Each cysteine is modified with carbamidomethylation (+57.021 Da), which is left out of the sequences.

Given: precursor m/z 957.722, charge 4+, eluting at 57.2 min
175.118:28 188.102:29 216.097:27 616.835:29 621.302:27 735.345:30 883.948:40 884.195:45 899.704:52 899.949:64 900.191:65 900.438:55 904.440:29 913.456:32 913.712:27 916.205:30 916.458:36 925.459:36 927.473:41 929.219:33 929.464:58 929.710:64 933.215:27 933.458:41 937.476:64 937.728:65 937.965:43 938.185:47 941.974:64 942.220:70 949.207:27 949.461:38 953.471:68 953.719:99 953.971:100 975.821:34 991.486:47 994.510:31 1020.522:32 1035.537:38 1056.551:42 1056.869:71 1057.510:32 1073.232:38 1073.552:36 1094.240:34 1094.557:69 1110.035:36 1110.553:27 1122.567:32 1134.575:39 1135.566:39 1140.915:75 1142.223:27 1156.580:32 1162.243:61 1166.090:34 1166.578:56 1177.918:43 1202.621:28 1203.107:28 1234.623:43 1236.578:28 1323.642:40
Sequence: NTQGM(+15.99)LK(+114.04)DTQLHLDDALRGQDDLKEQLAM(+15.99)VER
Match probability: 90%
Matched intensity: 29%
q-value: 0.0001
Source protein: Myosin-4 (Myh4, Q5SX39)
Position in protein: 1649-1680
Protein's organism: Mus musculus
Precursor neutral mass: 3826.859 Da
Order not fixed by the main ion series: N1-T2, G4-M5, L6-K7, T9-L11, L13-D15, A16-D22, L23-K24, E25-L27, A28-E31
Fragment assignments:
* 175.118 = y1
* 621.302 = y5
* 991.486 = y8
* 616.835 = y10^2+
* 994.510 = y17^2+
* 1166.090 = y20^2+
* 1234.623 = y21^2+
* 937.476 = y24^3+
* 975.821 = y25^3+
* 1094.240 = y27^3+
* 1162.243 = y29^3+
* 216.097 = b2
* 1202.621 = y21-CH4SO^2+
* 1110.553 = b19-H2O^2+
* 188.102 = a2
* 953.471 = p-NH3^4+
* 953.719 = p-NH3^4+ 13C
* 953.971 = p-NH3^4+ 13C2

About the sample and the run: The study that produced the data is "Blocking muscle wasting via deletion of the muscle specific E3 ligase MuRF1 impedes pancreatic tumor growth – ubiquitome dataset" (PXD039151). Sample species: Mus musculus. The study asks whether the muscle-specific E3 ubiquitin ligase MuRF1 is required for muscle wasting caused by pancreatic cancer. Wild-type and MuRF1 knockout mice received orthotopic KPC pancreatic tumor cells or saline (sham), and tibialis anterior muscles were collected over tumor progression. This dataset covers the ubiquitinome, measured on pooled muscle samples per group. Experimental condition: material: tibialis anterior muscle (pooled); extract: diGly (K-ε-GG) ubiquitin remnant peptide enrichment. Enzyme: trypsin. Spectra were recorded on Orbitrap Fusion Lumos using HCD fragmentation.